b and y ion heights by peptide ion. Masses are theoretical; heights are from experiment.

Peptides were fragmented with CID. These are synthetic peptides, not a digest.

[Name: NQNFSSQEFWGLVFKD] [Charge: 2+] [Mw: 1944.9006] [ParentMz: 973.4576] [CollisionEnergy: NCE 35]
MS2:
[357.152:7][b3] [409.208:42][y3] [504.220:14][b4]
[506.269:4][y8++] [508.277:41][y4] [591.252:12][b5]
[621.361:16][y5] [678.284:65][b6] [678.335:65][y11++]
[678.382:65][y6] [721.851:11][y12++] [795.385:33][y13++]
[806.343:23][b7] [852.407:14][y14++] [864.461:99][y7]
[916.436:12][y15++] [935.385:43][b8] [1011.530:42][y8]
[1082.454:18][b9] [1140.572:30][y9] [1268.533:36][b10]
[1268.631:36][y10] [1325.555:9][b11] [1355.663:30][y11]
[1438.639:35][b12] [1442.695:65][y12] [1537.707:36][b13]
[1589.763:20][y13] [1684.775:14][b14] [1703.806:100][y14]
$$$$

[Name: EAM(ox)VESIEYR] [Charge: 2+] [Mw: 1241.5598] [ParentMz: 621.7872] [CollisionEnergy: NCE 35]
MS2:
[175.119:1][y1] [201.087:1][b2] [334.174:1][y5++]
[338.182:31][y2] [348.122:7][b3] [398.695:1][y6++]
[447.191:5][b4] [448.230:1][y7++] [467.225:60][y3]
[521.747:26][y8++] [557.266:2][y9++] [576.233:9][b5]
[580.309:30][y4] [663.265:3][b6] [667.341:100][y5]
[776.349:3][b7] [796.384:82][y6] [895.452:41][y7]
[905.392:5][b8] [1042.487:3][y8] [1068.455:2][b9]
[1113.525:1][y9]
$$$$

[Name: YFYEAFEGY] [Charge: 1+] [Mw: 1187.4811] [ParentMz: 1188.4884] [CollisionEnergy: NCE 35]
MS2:
[368.145:1][y3] [474.202:2][b3] [515.214:4][y4]
[586.251:7][y5] [603.245:7][b4] [674.282:25][b5]
[715.293:9][y6] [821.350:56][b6] [878.357:20][y7]
[950.393:100][b7] [1007.415:60][b8] [1025.425:3][y8]
$$$$

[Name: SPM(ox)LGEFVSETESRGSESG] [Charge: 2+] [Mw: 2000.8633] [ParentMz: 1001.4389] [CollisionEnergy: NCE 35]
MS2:
[332.127:1][b3] [379.146:1][y4] [436.167:2][y5]
[445.212:6][b4] [455.199:1][y9++] [502.233:4][b5]
[519.720:1][y10++] [592.269:7][y6] [631.276:10][b6]
[679.301:22][y7] [686.305:1][y13++] [750.826:1][y14++]
[778.344:11][b7] [779.337:4][y15++] [783.859:5][b14++]
[808.343:14][y8] [812.370:3][b15++] [835.879:2][y16++]
[855.886:6][b16++] [877.412:37][b8] [909.391:39][y9]
[909.397:39][y17++] [920.407:32][b17++] [957.923:10][y18++]
[963.923:20][b18++] [964.444:18][b9] [1038.433:18][y10]
[1093.487:7][b10] [1125.465:100][y11] [1194.535:6][b11]
[1224.534:33][y12] [1323.577:8][b12] [1371.602:36][y13]
[1410.609:3][b13] [1500.645:9][y14] [1557.666:26][y15]
[1566.710:7][b14] [1623.732:2][b15] [1670.750:10][y16]
[1710.764:2][b16] [1817.786:1][y17]
$$$$

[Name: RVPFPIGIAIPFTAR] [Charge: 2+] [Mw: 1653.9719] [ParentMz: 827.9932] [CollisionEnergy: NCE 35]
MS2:
[246.156:1][y2] [256.177:4][b2] [347.204:3][y3]
[353.230:3][b3] [384.232:2][b7++] [388.227:1][y7++]
[440.774:3][b8++] [473.279:3][y9++] [476.292:5][b9++]
[494.272:1][y4] [500.298:11][b4] [578.348:7][y11++]
[581.361:2][b11++] [591.325:30][y5] [597.351:2][b5]
[651.882:5][y12++] [700.408:5][y13++] [704.409:9][y6]
[705.419:4][b13++] [710.435:6][b6] [740.937:1][b14++]
[749.943:9][y14++] [767.456:9][b7] [775.446:25][y7]
[880.540:10][b8] [888.530:7][y8] [945.552:20][y9]
[951.577:25][b9] [1058.636:4][y10] [1064.661:100][b10]
[1155.688:43][y11] [1161.714:1][b11] [1302.757:4][y12]
[1308.783:11][b12] [1399.810:82][y13] [1409.830:6][b13]
[1480.867:24][b14] [1498.878:25][y14]
$$$$

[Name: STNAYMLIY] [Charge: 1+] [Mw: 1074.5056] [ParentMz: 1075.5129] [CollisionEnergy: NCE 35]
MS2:
[374.167:1][b4] [408.249:1][y3] [537.230:2][b5]
[539.290:2][y4] [668.271:6][b6] [702.353:1][y5]
[773.390:1][y6] [781.355:33][b7] [887.433:1][y7]
[894.439:100][b8] [988.481:1][y8]
$$$$

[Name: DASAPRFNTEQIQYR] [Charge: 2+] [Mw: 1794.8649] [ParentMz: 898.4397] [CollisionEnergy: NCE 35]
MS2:
[274.103:1][b3] [338.182:2][y2] [345.140:1][b4]
[373.185:1][b7++] [430.206:1][b8++] [442.193:1][b5]
[466.241:3][y3] [469.241:1][y7++] [526.262:1][y8++]
[545.252:1][b10++] [579.325:3][y4] [598.294:2][b6]
[609.281:1][b11++] [665.823:1][b12++] [677.847:1][y10++]
[707.383:16][y5] [726.373:13][y11++] [745.363:3][b7]
[761.892:3][y12++] [805.408:6][y13++] [811.384:1][b14++]
[836.426:4][y6] [840.926:100][y14++] [859.406:5][b8]
[937.474:5][y7] [960.453:1][b9] [1051.517:7][y8]
[1089.496:12][b10] [1198.585:11][y9] [1217.555:5][b11]
[1330.639:5][b12] [1354.686:1][y10] [1451.739:1][y11]
[1458.697:4][b13] [1522.776:1][y12] [1609.808:1][y13]
[1621.760:3][b14]
$$$$

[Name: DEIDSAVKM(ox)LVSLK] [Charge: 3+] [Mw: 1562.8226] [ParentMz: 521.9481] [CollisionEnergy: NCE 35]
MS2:
[147.113:1][y1] [223.652:1][y4++] [245.077:13][b2]
[260.197:1][y2] [280.194:1][y5++] [347.229:1][y3]
[358.161:2][b3] [417.760:1][y7++] [429.714:1][b8++]
[446.297:2][y4] [467.294:2][y8++] [473.188:1][b4]
[502.812:3][y9++] [503.232:3][b9++] [546.328:6][y10++]
[559.381:1][y5] [559.774:1][b10++] [560.220:1][b5]
[603.842:30][y11++] [609.308:1][b11++] [631.257:1][b6]
[652.824:1][b12++] [660.384:100][y12++] [706.417:1][y6]
[709.366:1][b13++] [724.905:1][y13++] [730.325:1][b7]
[834.512:1][y7] [858.420:1][b8] [933.580:1][y8]
[1004.617:1][y9] [1005.456:1][b9] [1118.540:1][b10]
[1217.608:1][b11] [1319.760:1][y12]
$$$$

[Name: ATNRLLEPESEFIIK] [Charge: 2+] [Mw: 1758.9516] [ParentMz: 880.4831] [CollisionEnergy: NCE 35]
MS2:
[260.197:4][y2] [287.135:1][b3] [373.281:4][y3]
[433.237:1][y7++] [443.236:9][b4] [448.253:1][b8++]
[481.763:1][y8++] [512.775:2][b9++] [520.349:13][y4]
[546.285:1][y9++] [556.291:5][b10++] [556.320:5][b5]
[602.827:1][y10++] [620.812:11][b11++] [649.392:3][y5]
[659.369:1][y11++] [669.404:21][b6] [694.346:20][b12++]
[736.424:13][y6] [737.419:7][y12++] [750.888:15][b13++]
[794.441:3][y13++] [798.447:100][b7] [807.430:3][b14++]
[865.467:2][y7] [895.500:2][b8] [962.519:48][y8]
[1024.542:21][b9] [1091.562:9][y9] [1111.574:4][b10]
[1204.646:5][y10] [1240.617:33][b11] [1317.730:4][y11]
[1387.685:27][b12] [1473.831:5][y12] [1500.769:40][b13]
[1613.853:21][b14]
$$$$

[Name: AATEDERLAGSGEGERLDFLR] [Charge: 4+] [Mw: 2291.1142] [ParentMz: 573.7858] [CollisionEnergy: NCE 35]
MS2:
[175.119:1][y1] [218.139:1][y3++] [244.129:2][b3]
[273.833:1][y6+++] [275.653:1][y4++] [288.203:1][y2]
[316.847:1][y7+++] [332.195:1][y5++] [373.172:1][b4]
[378.868:1][y9+++] [387.175:1][b7++] [397.875:1][y10+++]
[410.245:2][y6++] [426.886:5][y11+++] [435.271:11][y3]
[443.717:5][b8++] [445.893:2][y12+++] [474.767:1][y7++]
[479.235:14][b9++] [488.199:3][b5] [503.277:9][y8++]
[507.267:1][y14+++] [507.746:3][b10++] [543.920:1][b16+++]
[550.298:1][y4] [567.799:1][y9++] [581.615:1][b17+++]
[596.309:20][y10++] [617.241:1][b6] [619.957:1][b18+++]
[639.826:8][y11++] [640.657:84][y17+++] [644.294:2][b13++]
[663.382:1][y5] [668.336:100][y12++] [672.805:1][b14++]
[703.855:19][y13++] [737.326:1][b15++] [741.033:7][y20+++]
[760.397:4][y14++] [773.342:2][b7] [815.377:2][b16++]
[819.484:1][y6] [838.447:1][y15++] [886.427:2][b8]
[929.432:1][b18++] [948.526:1][y7] [957.464:1][b9]
[960.482:1][y17++] [1002.966:1][b19++] [1005.548:1][y8]
[1014.485:1][b10] [1059.509:1][b20++] [1101.517:1][b11]
[1134.590:1][y9] [1158.539:1][b12]
$$$$

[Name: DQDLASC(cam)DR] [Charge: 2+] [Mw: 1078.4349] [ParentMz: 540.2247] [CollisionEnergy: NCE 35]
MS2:
[175.119:7][y1] [244.093:18][b2] [269.108:1][y4++]
[290.146:7][y2] [359.120:40][b3] [361.169:1][y6++]
[418.682:1][y7++] [450.177:19][y3] [472.204:43][b4]
[482.711:4][y8++] [537.209:5][y4] [608.246:100][y5]
[630.273:10][b6] [721.330:26][y6] [790.304:3][b7]
[836.357:70][y7] [905.331:4][b8]
$$$$